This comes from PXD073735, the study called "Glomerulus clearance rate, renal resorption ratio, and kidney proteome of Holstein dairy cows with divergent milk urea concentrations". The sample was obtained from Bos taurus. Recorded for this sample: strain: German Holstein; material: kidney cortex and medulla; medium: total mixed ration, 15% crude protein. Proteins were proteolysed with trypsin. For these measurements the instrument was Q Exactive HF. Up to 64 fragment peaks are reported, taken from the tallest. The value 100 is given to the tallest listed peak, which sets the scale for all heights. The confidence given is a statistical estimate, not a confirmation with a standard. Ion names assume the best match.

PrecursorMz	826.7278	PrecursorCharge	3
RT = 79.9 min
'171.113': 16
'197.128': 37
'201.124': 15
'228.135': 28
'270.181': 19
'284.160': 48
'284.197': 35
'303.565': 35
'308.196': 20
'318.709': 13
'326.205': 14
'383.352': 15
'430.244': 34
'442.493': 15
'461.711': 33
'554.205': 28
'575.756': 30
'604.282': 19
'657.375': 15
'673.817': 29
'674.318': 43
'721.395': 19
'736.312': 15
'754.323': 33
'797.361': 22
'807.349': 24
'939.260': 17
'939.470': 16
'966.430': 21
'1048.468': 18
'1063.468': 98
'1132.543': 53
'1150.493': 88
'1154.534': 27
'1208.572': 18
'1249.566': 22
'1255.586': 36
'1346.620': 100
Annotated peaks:
int(PV): 197.128
int(SL): 201.124
int(PVS): 284.160
int(LPP): 308.196
y3: 430.244
int(PPEDD): 554.205
y9++: 575.756
y11++: 673.817
y5: 674.318
b8-H2O: 807.349
y7: 966.430
y8: 1063.468
b11: 1132.543
y9: 1150.493
y10: 1249.566
y11: 1346.620
First choice: APPEDDSLPPIPVSPYEDEPWK
Match probability: 0.90
Other contenders: -
PTMs: none | Monoisotopic mass: 2477.1638 Da | Backbone bonds with an ion: 7 of 21 | Stretches of unproven order: A1-I11, Y16-E17, D18-E19, P20-K22